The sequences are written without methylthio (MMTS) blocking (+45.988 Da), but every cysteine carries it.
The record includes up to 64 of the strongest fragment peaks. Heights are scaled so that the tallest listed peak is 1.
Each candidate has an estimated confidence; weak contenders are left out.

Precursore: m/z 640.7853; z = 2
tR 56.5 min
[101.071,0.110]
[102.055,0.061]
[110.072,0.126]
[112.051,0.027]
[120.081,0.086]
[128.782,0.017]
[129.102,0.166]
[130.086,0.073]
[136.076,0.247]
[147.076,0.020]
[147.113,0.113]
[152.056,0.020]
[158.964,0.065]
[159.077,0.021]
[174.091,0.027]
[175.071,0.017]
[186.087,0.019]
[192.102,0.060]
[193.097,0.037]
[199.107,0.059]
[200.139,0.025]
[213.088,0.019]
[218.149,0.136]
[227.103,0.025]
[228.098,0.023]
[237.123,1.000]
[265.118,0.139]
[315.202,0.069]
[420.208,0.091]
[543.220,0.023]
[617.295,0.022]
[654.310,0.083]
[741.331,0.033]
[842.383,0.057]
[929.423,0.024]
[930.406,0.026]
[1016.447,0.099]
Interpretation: TYSSTSSFSDAK - 99%
Modified residues: none
Chemical formula: C54H81N13O23
Theoretical neutral mass: 1279.5568 Da
Error: -0.6 ppm
Intensity explained: 74%
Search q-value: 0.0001
Taxon: Homo sapiens
Fragment matches: 147.11 y1, 218.15 y2, 420.21 y4, 654.31 y6, 741.33 y7, 842.38 y8, 929.42 y9, 1016.45 y10, 265.12 b2, 129.10 y1-H2O, 130.09 y1-NH3, 200.14 y2-H2O, 237.12 a2, 147.08 int SS-CO, 175.07 int SS, 120.08 Imm-F, 136.08 Imm-Y

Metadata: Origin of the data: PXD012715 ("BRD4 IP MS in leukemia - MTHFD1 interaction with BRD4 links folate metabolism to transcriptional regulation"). The sample comes from Homo sapiens. Protein cleavage by trypsin. Recorded with HCD fragmentation (instrument: Q Exactive).